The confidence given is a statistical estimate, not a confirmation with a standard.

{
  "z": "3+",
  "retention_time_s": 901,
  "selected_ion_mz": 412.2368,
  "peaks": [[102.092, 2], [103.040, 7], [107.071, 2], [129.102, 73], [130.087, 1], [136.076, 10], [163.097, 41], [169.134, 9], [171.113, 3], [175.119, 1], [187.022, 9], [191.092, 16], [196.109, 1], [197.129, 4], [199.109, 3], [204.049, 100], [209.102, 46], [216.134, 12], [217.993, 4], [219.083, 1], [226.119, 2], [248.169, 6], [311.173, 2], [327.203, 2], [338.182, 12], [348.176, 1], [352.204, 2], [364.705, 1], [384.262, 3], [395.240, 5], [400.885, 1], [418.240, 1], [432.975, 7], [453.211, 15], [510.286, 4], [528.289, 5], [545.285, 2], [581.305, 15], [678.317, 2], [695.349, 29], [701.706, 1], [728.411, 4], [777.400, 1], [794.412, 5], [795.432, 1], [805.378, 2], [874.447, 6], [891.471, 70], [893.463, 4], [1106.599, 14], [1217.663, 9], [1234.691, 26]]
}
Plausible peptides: {"KSKPVNKDRY": "99%"}
Calculated mass: 1233.6830 Da | Matched intensity: 38% | Bonds covered: 8 of 9 | Protein: Small nuclear ribonucleoprotein Sm D2 (SNRPD2, P62316) | Protein's organism: Homo sapiens | Residues whose order the peaks leave open: R9-Y10
Assignments:
y2 338.182
y3 453.211
y4 581.305
y5 695.349
y5++ 348.176
y6 794.412
y7 891.471
y8++ 510.286
y9 1106.599
b2 216.134
y5-NH3 678.317
y6-NH3 777.400
y7-NH3 874.447
y9-NH3++ 545.285
b2-NH3 199.109
b3-NH3 327.203
prec 1234.691
internal PVN 311.173
Imm-Y 136.076

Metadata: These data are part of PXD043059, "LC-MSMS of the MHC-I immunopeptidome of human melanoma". The analysed material came from Homo sapiens. The peptides went into the measurement without being digested by a protease. Data acquired on orbitrap.